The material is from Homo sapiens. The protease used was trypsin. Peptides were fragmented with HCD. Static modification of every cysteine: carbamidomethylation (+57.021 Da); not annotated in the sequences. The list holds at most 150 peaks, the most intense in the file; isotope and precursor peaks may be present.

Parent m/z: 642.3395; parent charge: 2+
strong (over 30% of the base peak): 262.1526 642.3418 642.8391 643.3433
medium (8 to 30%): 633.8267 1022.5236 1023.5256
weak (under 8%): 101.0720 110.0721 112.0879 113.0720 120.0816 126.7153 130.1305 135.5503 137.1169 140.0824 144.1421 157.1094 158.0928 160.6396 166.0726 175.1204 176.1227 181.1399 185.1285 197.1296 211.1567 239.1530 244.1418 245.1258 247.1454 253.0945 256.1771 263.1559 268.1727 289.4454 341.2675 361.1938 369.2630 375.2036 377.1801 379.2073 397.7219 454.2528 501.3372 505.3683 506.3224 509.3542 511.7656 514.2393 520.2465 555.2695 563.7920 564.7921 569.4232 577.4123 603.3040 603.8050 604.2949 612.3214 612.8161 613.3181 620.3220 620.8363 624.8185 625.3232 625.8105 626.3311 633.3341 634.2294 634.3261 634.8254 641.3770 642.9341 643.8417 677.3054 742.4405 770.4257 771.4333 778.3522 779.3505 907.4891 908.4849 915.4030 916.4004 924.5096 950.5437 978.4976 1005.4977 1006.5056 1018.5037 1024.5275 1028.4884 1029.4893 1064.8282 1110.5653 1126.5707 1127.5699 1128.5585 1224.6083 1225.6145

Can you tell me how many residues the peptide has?
Its length is 10 residues.

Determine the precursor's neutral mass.
With 1.00728 as the proton mass, (m/z − 1.00728) × 2 = 1282.664 Da.

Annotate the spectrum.
y1 175.1204, y2 262.1526, y3 377.1801, y4 514.2393, y5 677.3054, y6 778.3522, y7 915.4030, y8 1028.4884, y9 1127.5699, b2 256.1771, b3 369.2630, b4 506.3224, b6 770.4257, b7 907.4891, b7(2+) 454.2528, b8 1022.5236, b8(2+) 511.7656, y1-18 157.1094, y1-17 158.0928, y2-18 244.1418, y2-17 245.1258, b2-17 239.1530, b8-17 1005.4977, a3 341.2675, a6 742.4405, parent-18(2+) 633.3341, parent-17(2+) 633.8267, parent(2+) 642.3418, internal HD 253.0945, imm(H) 110.0721, imm(R-17) 112.0879, y1+i 176.1227, y2+i 263.1559, parent-17(2+)+i 634.3261, parent-17(2+)+2i 634.8254, parent(2+)+i 642.8391, parent(2+)+2i 643.3433, parent(2+)+3i 643.8417, y6+i 779.3505, b7+i 908.4849, y7+i 916.4004, b8-17+i 1006.5056, b8+i 1023.5256, b8+2i 1024.5275, y8+i 1029.4893

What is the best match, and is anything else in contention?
{"RVLHTYHDSR": 0.99}